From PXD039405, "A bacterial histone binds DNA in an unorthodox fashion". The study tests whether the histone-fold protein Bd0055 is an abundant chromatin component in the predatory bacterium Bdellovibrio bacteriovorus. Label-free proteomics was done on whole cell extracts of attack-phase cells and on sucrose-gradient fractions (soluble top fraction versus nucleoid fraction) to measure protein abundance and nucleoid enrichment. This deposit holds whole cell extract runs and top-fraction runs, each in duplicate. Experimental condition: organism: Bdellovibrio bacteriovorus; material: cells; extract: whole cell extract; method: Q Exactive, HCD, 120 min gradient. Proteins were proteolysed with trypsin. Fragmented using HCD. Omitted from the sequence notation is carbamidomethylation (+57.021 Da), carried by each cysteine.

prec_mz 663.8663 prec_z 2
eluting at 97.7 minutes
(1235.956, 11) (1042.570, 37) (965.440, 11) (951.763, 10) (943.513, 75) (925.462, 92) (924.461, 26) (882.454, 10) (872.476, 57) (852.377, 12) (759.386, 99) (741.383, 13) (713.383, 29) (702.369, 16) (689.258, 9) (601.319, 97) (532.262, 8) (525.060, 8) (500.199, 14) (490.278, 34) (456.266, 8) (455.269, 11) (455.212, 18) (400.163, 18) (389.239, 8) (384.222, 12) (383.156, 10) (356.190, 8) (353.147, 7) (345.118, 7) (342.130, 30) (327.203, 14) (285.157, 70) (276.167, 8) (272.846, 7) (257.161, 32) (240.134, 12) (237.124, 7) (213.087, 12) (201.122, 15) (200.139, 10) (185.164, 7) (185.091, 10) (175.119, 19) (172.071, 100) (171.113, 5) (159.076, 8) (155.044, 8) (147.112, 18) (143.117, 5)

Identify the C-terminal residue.
Lysine, symbol K.

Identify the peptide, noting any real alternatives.
1) GNIVALGTPDELK: almost certain

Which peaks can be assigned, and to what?
int(VA-CO) at 143.117, y1 at 147.112, b2-NH3 at 155.044, int(GT) at 159.076, int(VA) at 171.113, b2 at 172.071, int(PD-CO) at 185.091, int(PD) at 213.087, a3 at 257.161, b3 at 285.157, int(NIV) at 327.203, int(PDE) at 342.130, b4 at 384.222, y3 at 389.239, int(PDEL) at 455.212, b5 at 455.269, y5 at 601.319, y6 at 702.369, y7-H2O at 741.383, y7 at 759.386, y8 at 872.476, y9 at 943.513, y10 at 1042.570